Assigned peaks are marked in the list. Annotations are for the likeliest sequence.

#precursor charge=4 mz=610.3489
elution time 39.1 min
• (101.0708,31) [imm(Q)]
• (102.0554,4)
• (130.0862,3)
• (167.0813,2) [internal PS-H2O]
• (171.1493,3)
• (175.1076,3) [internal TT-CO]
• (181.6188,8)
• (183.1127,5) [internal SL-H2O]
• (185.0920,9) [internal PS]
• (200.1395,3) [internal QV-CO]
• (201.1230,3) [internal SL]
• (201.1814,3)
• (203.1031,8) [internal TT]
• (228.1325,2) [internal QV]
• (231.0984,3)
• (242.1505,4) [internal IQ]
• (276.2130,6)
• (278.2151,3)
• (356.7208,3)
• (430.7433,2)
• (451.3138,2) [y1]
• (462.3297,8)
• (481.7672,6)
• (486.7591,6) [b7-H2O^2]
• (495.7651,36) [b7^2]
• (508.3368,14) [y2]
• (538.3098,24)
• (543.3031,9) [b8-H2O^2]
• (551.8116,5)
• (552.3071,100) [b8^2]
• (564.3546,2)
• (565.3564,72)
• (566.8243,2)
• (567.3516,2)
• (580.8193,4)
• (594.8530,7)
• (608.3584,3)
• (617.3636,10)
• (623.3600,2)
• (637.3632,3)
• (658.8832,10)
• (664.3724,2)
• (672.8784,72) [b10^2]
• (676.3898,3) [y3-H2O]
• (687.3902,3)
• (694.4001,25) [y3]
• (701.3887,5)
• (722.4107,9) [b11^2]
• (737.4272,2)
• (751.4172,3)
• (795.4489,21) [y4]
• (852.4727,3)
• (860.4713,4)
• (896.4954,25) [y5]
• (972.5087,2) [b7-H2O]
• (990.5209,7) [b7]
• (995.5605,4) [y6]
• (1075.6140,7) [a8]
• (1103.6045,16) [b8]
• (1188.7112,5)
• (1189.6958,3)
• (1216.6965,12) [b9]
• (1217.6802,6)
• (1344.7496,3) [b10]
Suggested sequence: (itraq8)-NRPSSGSLIQVVTTE(cam)GK(itraq8) (0.70)
Neutral mass: 2437.366 Da

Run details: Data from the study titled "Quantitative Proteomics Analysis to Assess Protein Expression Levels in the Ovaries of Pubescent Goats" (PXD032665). The origin of the sample is Capra hircus. The enzyme used for digestion was trypsin. Spectra from Q Exactive HF.